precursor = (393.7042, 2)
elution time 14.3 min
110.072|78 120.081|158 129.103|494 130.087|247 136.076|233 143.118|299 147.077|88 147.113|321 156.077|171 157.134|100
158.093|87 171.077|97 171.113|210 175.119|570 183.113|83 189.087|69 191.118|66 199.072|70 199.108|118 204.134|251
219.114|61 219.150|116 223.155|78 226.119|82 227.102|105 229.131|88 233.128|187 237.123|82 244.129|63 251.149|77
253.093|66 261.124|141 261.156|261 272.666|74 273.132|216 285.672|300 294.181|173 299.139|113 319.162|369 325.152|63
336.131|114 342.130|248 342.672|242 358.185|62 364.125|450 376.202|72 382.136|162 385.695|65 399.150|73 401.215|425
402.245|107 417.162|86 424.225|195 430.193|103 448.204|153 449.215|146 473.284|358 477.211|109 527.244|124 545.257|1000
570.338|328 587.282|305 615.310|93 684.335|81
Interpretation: AGLPEDGK
Confidence in the match: 0.99
Theoretical neutral mass: 785.3919 Da
Explained intensity: 31%
Cleavages seen: 6 of 7
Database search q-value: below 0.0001
Fragment annotation:
* 147.113 = y1
* 204.134 = y2
* 319.162 = y3
* 448.204 = y4
* 545.257 = y5
* 273.132 = y5++
* 358.185 = y7++
* 129.103 = y1-H2O
* 130.087 = y1-NH3
* 430.193 = y4-H2O
* 527.244 = y5-H2O
* 342.130 = int(PED)
* 399.150 = int(PEDG)

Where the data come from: Origin (species): Moorella thermoacetica ATCC 39073. Experimental condition: strain: ATCC 39073. Proteolytic enzyme: trypsin. For these measurements the instrument was Orbitrap Fusion Lumos and fragmentation was done by HCD.